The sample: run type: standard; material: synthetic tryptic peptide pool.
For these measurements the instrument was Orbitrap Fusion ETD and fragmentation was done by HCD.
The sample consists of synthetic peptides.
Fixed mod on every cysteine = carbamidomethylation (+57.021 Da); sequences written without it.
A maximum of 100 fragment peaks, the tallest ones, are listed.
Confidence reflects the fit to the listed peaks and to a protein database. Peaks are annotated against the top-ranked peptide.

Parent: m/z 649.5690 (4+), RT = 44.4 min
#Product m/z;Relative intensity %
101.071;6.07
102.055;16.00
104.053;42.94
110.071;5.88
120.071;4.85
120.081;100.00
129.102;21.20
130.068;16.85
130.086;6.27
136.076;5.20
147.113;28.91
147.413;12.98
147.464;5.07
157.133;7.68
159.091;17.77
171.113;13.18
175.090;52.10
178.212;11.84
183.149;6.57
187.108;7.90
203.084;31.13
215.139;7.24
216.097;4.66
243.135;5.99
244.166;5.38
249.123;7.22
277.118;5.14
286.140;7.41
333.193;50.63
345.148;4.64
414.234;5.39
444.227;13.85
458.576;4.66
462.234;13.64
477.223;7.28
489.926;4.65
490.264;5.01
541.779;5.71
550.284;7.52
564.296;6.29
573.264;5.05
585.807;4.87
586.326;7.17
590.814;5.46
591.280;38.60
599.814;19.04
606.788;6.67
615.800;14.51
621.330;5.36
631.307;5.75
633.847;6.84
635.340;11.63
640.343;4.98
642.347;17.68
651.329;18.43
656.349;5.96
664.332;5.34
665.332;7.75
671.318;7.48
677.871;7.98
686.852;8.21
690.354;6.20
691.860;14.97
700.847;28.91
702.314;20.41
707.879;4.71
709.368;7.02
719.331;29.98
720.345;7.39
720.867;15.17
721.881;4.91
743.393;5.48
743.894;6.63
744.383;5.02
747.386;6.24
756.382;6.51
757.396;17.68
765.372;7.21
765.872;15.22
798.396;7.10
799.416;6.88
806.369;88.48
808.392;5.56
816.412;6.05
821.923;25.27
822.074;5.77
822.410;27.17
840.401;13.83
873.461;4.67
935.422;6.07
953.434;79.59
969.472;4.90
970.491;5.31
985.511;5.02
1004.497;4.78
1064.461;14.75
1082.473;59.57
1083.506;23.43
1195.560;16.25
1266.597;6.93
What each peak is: y1 147.113 | y2 333.193 | y3 462.234 | y4 591.280 | y5 719.331 | y6 806.369 | y7 953.434 | y7++ 477.223 | y8 1082.473 | y9 1195.560 | y10 1266.597 | y20+++ 798.396 | y21+++ 822.074 | b2 203.084 | b8 840.401 | b11++ 615.800 | b12++ 665.332 | b13++ 700.847 | b14++ 757.396 | b15++ 821.923 | y1-H2O 129.102 | y1-NH3 130.086 | y3-H2O 444.227 | y4-H2O 573.264 | y5-NH3 702.314 | y7-H2O 935.422 | y8-H2O 1064.461 | b11-H2O++ 606.788 | a2 175.090 | internal VA 171.113 | internal LT 215.139 | internal SQ 216.097 | internal IE 243.135 | internal TF 249.123 | internal EF 277.118 | internal DVA 286.140 | internal KDVA 414.234 | internal FKDV 490.264 | immonium Q 101.071 | immonium E 102.055 | immonium M 104.053 | immonium H 110.071 | immonium F 120.081 | immonium W 159.091 | y5 M+1 720.345
Sequences that fit:
- MATQGHLTFKDVAIEFSQEEWK, confident, 99%
Precursor error: -0.2 ppm
Backbone bonds with an ion: 14 of 21
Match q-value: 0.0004
Measured neutral mass: 2594.247 Da